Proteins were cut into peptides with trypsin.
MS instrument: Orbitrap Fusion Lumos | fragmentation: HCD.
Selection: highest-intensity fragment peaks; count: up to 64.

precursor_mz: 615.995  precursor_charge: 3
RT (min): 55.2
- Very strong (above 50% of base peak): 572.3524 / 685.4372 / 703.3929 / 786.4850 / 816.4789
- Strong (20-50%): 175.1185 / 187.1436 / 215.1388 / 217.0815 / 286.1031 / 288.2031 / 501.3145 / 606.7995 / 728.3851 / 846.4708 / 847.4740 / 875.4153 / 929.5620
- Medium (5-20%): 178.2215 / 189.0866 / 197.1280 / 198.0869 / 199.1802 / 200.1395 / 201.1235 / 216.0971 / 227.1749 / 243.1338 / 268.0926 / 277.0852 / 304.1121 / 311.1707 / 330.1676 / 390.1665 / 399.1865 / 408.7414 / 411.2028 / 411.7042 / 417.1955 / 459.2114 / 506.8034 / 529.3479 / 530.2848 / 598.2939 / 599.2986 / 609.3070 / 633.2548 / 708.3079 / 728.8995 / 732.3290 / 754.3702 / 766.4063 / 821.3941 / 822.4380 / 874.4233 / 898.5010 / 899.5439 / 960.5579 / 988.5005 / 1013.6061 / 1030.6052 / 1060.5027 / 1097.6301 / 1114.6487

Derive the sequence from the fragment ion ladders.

Neutral precursor mass: 1844.963 Da, from m/z 615.995 at charge 3+.

y series, reading in from the C-terminus, initial value water plus a proton (19.018):
y1 175.1185: +156.1007 = R
y2 288.2031: +113.0846 = L/I
y4 501.3145: +213.1114 = a gap that could be G + R, or N + V
y5 572.3524: +71.0379 = A
y6 685.4372: +113.0848 = L/I
y7 786.4850: +101.0478 = T
y9 1013.6061: +227.1211 = a gap that could be A + R, or L/I + N, or Q + V
y10 1114.6487: +101.0426 = T
Gap from the last y ion to MH+: 731.32 = a gap (residues unknown)

b ladder as read from the N-terminus, with a proton (1.007) as the base:
b2 217.0815: +216.0742 = a gap that could be D + T, or E + S
b3 330.1676: +113.0861 = L/I
b4 459.2114: +129.0438 = E
b? 633.2548: +174.0434 = a gap (residues unknown)
b? 732.3290: +99.0742 = V
b? 1060.5027: +328.1737 = a gap (residues unknown)

Together the steps give [216.0742 Da]LE[174.0434 Da]VT[227.1211 Da]TLA[213.1114 Da]LR, with each open stretch written as its mass. Leu and Ile weigh the same, so both are written L.

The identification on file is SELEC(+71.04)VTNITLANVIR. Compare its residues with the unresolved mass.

216.0742: SE, 216.075 by calculation
174.0434: C(+71.04), 174.046 by calculation
227.1211: NI, 227.127 by calculation
213.1114: NV, 213.111 by calculation
Calculated mass 1844.967 Da; observed 1844.963 Da.

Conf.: 90%
Peaks accounted for: y7 = 786.4850 | y5 = 572.3524 | y6 = 685.4372 | b2 = 217.0815 | y1 = 175.1185 | y4 = 501.3145 | y2 = 288.2031 | a2 = 189.0866 | b6 = 732.3290 | b4 = 459.2114 | b3 = 330.1676 | y10 = 1114.6487 | y9 = 1013.6061 | b5 = 633.2548 | y10-NH3 = 1097.6301 | b9 = 1060.5027